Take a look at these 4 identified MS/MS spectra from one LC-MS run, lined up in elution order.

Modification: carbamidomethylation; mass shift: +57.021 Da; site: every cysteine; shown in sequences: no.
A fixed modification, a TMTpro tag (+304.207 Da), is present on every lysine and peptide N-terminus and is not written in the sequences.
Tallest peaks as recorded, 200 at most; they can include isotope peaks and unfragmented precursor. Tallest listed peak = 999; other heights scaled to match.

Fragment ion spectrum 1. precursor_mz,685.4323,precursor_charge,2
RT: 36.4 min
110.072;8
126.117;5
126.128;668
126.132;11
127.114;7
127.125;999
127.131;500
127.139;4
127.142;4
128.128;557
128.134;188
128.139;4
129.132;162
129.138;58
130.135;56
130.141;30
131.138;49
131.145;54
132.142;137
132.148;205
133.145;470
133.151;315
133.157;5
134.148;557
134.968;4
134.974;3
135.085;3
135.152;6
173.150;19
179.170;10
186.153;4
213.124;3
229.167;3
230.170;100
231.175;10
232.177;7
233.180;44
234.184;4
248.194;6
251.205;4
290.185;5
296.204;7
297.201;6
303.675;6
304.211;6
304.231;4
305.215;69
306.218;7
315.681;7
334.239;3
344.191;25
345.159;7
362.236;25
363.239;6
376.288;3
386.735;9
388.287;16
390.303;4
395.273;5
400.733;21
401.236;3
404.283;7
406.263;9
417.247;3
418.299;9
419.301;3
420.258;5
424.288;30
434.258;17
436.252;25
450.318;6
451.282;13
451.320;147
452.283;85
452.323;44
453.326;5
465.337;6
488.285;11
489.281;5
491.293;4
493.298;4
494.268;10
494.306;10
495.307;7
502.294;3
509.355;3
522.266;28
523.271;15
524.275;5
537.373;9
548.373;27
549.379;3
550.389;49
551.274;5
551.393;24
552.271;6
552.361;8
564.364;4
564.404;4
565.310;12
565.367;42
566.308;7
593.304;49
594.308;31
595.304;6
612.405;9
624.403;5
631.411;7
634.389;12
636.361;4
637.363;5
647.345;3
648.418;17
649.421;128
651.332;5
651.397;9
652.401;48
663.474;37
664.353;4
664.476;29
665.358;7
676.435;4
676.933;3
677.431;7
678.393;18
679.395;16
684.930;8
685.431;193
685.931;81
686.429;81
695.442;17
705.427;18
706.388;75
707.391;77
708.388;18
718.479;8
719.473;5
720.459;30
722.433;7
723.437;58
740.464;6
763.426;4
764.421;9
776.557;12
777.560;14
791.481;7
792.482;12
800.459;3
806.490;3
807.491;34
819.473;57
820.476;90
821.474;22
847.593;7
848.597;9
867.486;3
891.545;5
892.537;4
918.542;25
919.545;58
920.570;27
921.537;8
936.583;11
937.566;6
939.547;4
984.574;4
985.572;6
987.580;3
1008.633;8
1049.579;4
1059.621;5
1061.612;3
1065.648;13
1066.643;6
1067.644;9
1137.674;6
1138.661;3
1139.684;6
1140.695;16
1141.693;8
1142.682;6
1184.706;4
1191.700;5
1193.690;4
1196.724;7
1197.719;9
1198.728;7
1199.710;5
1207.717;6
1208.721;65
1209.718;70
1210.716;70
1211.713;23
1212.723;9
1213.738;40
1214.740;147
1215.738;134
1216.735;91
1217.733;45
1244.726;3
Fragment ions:
m/z 126.12: tag reporter
m/z 126.13: tag reporter
m/z 126.13: tag reporter
m/z 127.13: tag reporter
m/z 127.13: tag reporter
m/z 127.14: tag reporter
m/z 128.13: tag reporter
m/z 128.13: tag reporter
m/z 128.14: tag reporter
m/z 129.13: tag reporter
m/z 129.14: tag reporter
m/z 130.14: tag reporter
m/z 130.14: tag reporter
m/z 131.14: tag reporter
m/z 131.15: tag reporter
m/z 132.14: tag reporter
m/z 132.15: tag reporter
m/z 133.15: tag reporter
m/z 133.15: tag reporter
m/z 133.16: tag reporter
m/z 134.15: tag reporter
m/z 135.15: tag reporter
m/z 305.22: whole tag
m/z 306.22: whole tag 13C
m/z 334.24: a1
m/z 345.16: int CAL
m/z 362.24: b1
m/z 363.24: b1 13C
m/z 451.32: y1
m/z 452.32: y1 13C
m/z 453.33: y1 13C2
m/z 494.27: a2
m/z 522.27: b2
m/z 523.27: b2 13C
m/z 524.28: b2 13C2
m/z 550.39: y2
m/z 551.39: y2 13C
m/z 565.31: a3
m/z 566.31: a3 13C
m/z 593.30: b3
m/z 594.31: b3 13C
m/z 663.47: y3
m/z 664.48: y3 13C
m/z 678.39: a4
m/z 679.40: a4 13C
m/z 684.93: precursor 2+
m/z 685.43: precursor 2+ 13C
m/z 685.93: precursor 2+ 13C2
m/z 686.43: precursor 2+ 13C3
m/z 706.39: b4
m/z 707.39: b4 13C
m/z 708.39: b4 13C2
m/z 776.56: y4
m/z 777.56: y4 13C
m/z 791.48: a5
m/z 792.48: a5 13C
m/z 819.47: b5
m/z 820.48: b5 13C
m/z 821.47: b5 13C2
m/z 847.59: y5
m/z 848.60: y5 13C
m/z 918.54: b6
m/z 919.55: b6 13C
Putative peptide: GCALLVK as its M+1 isotope (secure, 99%)
Modifications: only the fixed ones | Protein: Mitogen-activated protein kinase kinase kinase kinase 1 (MAP4K1, Q92918) | Protein's organism: Homo sapiens | Observed mass: 1368.850 Da (M+1 peak) | Order not fixed by the main ion series: none

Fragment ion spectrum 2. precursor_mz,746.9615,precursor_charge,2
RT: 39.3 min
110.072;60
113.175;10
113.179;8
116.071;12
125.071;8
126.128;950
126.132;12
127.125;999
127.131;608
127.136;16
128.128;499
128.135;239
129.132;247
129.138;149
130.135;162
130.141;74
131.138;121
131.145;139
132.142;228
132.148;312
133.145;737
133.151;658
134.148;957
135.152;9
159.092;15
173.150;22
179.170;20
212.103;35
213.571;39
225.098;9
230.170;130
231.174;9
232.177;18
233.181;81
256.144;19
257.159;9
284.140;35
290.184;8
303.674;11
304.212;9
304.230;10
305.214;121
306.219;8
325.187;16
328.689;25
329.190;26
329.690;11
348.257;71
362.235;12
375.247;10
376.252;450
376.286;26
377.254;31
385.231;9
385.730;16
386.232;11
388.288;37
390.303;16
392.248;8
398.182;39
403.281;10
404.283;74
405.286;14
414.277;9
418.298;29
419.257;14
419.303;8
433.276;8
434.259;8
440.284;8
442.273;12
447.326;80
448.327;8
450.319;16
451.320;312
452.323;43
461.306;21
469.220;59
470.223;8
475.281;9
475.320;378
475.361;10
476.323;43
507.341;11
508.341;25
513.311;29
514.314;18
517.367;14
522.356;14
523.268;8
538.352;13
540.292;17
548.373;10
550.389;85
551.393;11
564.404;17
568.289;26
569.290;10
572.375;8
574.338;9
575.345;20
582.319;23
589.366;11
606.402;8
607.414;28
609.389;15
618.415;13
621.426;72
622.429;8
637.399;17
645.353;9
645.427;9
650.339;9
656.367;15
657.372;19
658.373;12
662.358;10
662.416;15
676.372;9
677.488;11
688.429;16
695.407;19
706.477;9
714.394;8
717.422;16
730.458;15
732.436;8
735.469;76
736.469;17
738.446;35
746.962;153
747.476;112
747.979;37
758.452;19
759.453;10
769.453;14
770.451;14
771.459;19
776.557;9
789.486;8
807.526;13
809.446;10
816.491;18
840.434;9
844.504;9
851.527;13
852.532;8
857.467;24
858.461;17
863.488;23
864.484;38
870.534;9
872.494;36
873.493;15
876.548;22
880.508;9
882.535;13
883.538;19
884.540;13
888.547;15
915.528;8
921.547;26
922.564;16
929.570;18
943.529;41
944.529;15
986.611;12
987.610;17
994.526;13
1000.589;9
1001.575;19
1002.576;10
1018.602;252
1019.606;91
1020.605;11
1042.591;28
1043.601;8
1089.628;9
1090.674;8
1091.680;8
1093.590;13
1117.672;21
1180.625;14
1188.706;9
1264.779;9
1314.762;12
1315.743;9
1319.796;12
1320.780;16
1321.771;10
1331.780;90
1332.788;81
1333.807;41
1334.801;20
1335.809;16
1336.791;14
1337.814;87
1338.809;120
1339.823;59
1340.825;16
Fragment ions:
m/z 126.13: tag reporter
m/z 126.13: tag reporter
m/z 127.13: tag reporter
m/z 127.13: tag reporter
m/z 127.14: tag reporter
m/z 128.13: tag reporter
m/z 128.14: tag reporter
m/z 129.13: tag reporter
m/z 129.14: tag reporter
m/z 130.14: tag reporter
m/z 130.14: tag reporter
m/z 131.14: tag reporter
m/z 131.15: tag reporter
m/z 132.14: tag reporter
m/z 132.15: tag reporter
m/z 133.15: tag reporter
m/z 133.15: tag reporter
m/z 134.15: tag reporter
m/z 135.15: tag reporter
m/z 159.09: imm W
m/z 256.14: int PW-CO
m/z 284.14: int PW
m/z 305.21: whole tag
m/z 306.22: whole tag 13C
m/z 348.26: a1
m/z 376.25: b1
m/z 377.25: b1 13C
m/z 398.18: int PWN
m/z 447.33: a2
m/z 448.33: a2 13C
m/z 451.32: y1
m/z 452.32: y1 13C
m/z 469.22: int PWNA
m/z 470.22: int PWNA 13C
m/z 475.32: b2
m/z 476.32: b2 13C
m/z 550.39: y2
m/z 551.39: y2 13C
m/z 568.29: int PWNAV
m/z 569.29: int PWNAV 13C
m/z 572.38: b3
m/z 621.43: y3
m/z 622.43: y3 13C
m/z 730.46: a4
m/z 735.47: y4
m/z 736.47: y4 13C
m/z 738.45: precursor-NH3 2+
m/z 746.96: precursor 2+
m/z 758.45: b4
m/z 759.45: b4 13C
m/z 844.50: a5
m/z 872.49: b5
m/z 873.49: b5 13C
m/z 921.55: y5
m/z 943.53: b6
m/z 944.53: b6 13C
m/z 1001.58: y6-NH3
m/z 1002.58: y6-NH3 13C
m/z 1018.60: y6
m/z 1019.61: y6 13C
m/z 1020.61: y6 13C2
m/z 1117.67: y7
Putative peptide: AVPWNAVK (secure, 99%)
Modifications: only the fixed ones | Mass error: +1.7 ppm | Protein: Cell cycle and apoptosis regulator protein 2 (CCAR2, Q8N163) | Protein's organism: Homo sapiens | Observed mass: 1491.908 Da | Order not fixed by the main ion series: none

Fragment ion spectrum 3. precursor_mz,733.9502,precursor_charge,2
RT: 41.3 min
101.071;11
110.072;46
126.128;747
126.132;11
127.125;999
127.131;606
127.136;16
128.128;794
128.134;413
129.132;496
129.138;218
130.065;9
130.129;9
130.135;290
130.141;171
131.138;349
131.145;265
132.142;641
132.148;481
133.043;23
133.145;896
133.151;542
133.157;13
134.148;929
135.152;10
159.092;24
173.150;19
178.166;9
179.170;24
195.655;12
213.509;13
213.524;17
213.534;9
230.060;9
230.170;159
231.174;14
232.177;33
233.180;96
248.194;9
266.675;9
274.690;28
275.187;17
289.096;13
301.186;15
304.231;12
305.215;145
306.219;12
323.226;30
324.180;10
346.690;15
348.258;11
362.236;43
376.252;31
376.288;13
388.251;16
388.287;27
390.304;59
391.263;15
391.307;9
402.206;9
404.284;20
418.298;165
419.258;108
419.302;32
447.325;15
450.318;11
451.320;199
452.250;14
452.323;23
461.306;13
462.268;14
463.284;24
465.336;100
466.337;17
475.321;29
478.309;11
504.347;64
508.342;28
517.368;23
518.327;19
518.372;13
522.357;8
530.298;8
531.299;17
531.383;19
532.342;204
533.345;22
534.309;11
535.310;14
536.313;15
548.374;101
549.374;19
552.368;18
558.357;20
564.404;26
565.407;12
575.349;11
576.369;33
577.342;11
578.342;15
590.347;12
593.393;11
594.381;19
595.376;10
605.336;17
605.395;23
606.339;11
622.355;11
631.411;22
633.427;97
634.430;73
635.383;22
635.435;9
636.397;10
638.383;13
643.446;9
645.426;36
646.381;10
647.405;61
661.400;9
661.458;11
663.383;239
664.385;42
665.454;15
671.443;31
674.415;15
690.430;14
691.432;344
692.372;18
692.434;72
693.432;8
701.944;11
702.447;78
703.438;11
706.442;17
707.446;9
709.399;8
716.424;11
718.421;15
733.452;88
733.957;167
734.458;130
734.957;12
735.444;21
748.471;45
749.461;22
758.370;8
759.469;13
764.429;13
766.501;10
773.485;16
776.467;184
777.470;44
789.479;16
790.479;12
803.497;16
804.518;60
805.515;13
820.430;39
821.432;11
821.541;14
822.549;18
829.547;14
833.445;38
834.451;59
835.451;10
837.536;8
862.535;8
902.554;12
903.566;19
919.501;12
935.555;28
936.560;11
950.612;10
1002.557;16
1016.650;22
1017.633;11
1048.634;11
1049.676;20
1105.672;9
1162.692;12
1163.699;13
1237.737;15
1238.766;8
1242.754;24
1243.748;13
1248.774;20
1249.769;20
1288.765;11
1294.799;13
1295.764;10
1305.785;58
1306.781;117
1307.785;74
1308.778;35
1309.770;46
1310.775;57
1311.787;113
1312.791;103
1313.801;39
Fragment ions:
m/z 126.13: tag reporter
m/z 126.13: tag reporter
m/z 127.13: tag reporter
m/z 127.13: tag reporter
m/z 127.14: tag reporter
m/z 128.13: tag reporter
m/z 128.13: tag reporter
m/z 129.13: tag reporter
m/z 129.14: tag reporter
m/z 130.13: tag reporter
m/z 130.14: tag reporter
m/z 130.14: tag reporter
m/z 131.14: tag reporter
m/z 131.15: tag reporter
m/z 132.14: tag reporter
m/z 132.15: tag reporter
m/z 133.15: tag reporter
m/z 133.15: tag reporter
m/z 133.16: tag reporter
m/z 134.15: tag reporter
m/z 135.15: tag reporter
m/z 305.22: whole tag
m/z 306.22: whole tag 13C
m/z 362.24: b1
m/z 391.26: a2
m/z 419.26: b2
m/z 451.32: y1
m/z 452.32: y1 13C
m/z 504.35: a3
m/z 532.34: b3
m/z 533.35: b3 13C
m/z 576.37: y2-H2O
m/z 594.38: y2
m/z 635.38: a4
m/z 663.38: b4
m/z 664.39: b4 13C
m/z 691.43: y3
m/z 692.43: y3 13C
m/z 693.43: y3 13C2
m/z 748.47: a5
m/z 776.47: b5
m/z 777.47: b5 13C
m/z 804.52: y4
m/z 805.52: y4 13C
m/z 935.56: y5
m/z 936.56: y5 13C
m/z 1048.63: y6
m/z 1105.67: y7
Putative peptide: GGIMLPE(me)K (probable, 90%)
Modifications: methylation on E7 | Mass error: +2.4 ppm | Protein: 10 kDa heat shock protein, mitochondrial (HSPE1, P61604) | Protein's organism: Homo sapiens | Observed mass: 1465.886 Da | Order not fixed by the main ion series: none

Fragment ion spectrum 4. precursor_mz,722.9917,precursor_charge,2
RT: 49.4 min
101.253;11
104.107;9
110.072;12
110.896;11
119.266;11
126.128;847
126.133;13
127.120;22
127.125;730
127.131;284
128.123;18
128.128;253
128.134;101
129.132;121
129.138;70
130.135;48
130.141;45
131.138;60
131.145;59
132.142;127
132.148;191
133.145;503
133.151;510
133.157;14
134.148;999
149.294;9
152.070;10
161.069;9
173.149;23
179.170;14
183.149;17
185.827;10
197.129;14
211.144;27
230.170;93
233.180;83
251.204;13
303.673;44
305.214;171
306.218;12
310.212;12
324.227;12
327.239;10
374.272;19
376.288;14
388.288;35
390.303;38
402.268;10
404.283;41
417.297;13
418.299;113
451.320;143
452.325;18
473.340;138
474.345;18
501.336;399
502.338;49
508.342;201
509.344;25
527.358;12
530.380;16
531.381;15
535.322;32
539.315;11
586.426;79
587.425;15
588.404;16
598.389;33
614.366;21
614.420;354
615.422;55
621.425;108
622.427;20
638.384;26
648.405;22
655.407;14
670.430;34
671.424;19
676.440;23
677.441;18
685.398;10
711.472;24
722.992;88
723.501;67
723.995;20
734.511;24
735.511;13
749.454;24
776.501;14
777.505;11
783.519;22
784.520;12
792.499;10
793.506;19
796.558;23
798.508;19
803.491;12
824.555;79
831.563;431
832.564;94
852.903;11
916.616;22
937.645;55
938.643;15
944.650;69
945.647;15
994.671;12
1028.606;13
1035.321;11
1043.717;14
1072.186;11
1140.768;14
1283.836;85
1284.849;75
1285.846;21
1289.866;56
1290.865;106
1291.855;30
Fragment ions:
m/z 126.13: tag reporter
m/z 126.13: tag reporter
m/z 127.12: tag reporter
m/z 127.13: tag reporter
m/z 127.13: tag reporter
m/z 128.12: tag reporter
m/z 128.13: tag reporter
m/z 128.13: tag reporter
m/z 129.13: tag reporter
m/z 129.14: tag reporter
m/z 130.14: tag reporter
m/z 130.14: tag reporter
m/z 131.14: tag reporter
m/z 131.15: tag reporter
m/z 132.14: tag reporter
m/z 132.15: tag reporter
m/z 133.15: tag reporter
m/z 133.15: tag reporter
m/z 133.16: tag reporter
m/z 134.15: tag reporter
m/z 183.15: int LP-CO
m/z 211.14: int LP
m/z 305.21: whole tag
m/z 306.22: whole tag 13C
m/z 310.21: int VLP
m/z 324.23: int LPL
m/z 374.27: a1
m/z 402.27: b1
m/z 451.32: y1
m/z 452.33: y1 13C
m/z 473.34: a2
m/z 474.35: a2 13C
m/z 501.34: b2
m/z 502.34: b2 13C
m/z 508.34: y2
m/z 509.34: y2 13C
m/z 586.43: a3
m/z 587.43: a3 13C
m/z 614.42: b3
m/z 615.42: b3 13C
m/z 621.43: y3
m/z 622.43: y3 13C
m/z 711.47: b4
m/z 722.99: precursor 2+
m/z 734.51: y4
m/z 735.51: y4 13C
m/z 796.56: a5
m/z 824.56: b5
m/z 831.56: y5
m/z 832.56: y5 13C
m/z 937.65: b6
m/z 938.64: b6 13C
m/z 944.65: y6
m/z 945.65: y6 13C
m/z 994.67: b7
m/z 1043.72: y7
Putative peptide: PVLPLIGK (secure, 99%)
Modifications: only the fixed ones | Mass error: +1.0 ppm | Protein: G patch domain-containing protein 8 (GPATCH8, Q9UKJ3) | Protein's organism: Homo sapiens | Observed mass: 1443.969 Da | Order not fixed by the main ion series: none

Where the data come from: The material is from Homo sapiens. Sample conditions: material: cells; health: childhood B cell precursor acute lymphoblastic leukemia; extract: soluble protein after heat treatment; fraction: 56. The digest was prepared with trypsin. The spectra come from Q Exactive HF, and fragmentation was by HCD.